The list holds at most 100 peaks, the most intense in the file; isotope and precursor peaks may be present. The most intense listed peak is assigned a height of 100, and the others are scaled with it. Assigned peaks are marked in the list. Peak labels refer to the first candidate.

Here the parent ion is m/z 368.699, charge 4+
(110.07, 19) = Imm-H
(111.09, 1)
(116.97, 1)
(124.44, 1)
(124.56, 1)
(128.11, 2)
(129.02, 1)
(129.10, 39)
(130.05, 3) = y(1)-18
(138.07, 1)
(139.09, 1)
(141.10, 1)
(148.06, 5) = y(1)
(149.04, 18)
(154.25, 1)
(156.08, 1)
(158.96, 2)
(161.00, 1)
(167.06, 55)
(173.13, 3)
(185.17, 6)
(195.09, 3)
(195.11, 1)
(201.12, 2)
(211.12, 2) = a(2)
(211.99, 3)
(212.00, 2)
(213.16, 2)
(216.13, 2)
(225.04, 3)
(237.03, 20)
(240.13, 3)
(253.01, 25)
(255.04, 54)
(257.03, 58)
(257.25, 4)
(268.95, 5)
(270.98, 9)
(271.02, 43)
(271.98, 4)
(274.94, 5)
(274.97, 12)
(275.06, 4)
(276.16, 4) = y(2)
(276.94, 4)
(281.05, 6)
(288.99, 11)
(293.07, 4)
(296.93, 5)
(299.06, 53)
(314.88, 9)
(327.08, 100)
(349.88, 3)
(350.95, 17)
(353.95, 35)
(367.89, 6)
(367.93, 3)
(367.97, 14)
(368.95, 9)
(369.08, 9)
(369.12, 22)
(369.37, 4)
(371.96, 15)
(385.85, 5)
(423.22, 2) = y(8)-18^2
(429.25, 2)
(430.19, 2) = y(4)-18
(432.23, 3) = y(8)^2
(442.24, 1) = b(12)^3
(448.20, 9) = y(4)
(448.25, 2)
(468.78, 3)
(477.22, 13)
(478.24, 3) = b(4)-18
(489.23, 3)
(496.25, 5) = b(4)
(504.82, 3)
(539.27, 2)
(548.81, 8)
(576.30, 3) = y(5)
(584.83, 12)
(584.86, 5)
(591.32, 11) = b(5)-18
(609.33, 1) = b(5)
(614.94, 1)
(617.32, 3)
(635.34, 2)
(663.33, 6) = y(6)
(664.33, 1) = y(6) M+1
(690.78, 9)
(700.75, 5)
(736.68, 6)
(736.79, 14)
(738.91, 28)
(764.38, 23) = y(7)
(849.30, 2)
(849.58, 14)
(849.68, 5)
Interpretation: HTEKLVTSKGDKE [very likely]
Modifications: none
Chemical formula: C62H106N18O23
Calculated monoisotopic mass: 1470.7678 Da
Cleavages seen: 8 of 12
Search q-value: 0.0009
Measured neutral mass: 1470.767 Da

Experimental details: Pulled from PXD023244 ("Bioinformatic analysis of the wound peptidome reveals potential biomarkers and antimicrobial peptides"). Organism(s): Homo sapiens. The sample: material: wound fluid; method: Q Exactive HF-X, label free, data-dependent acquisition. Digestion: none; peptides measured without protease treatment.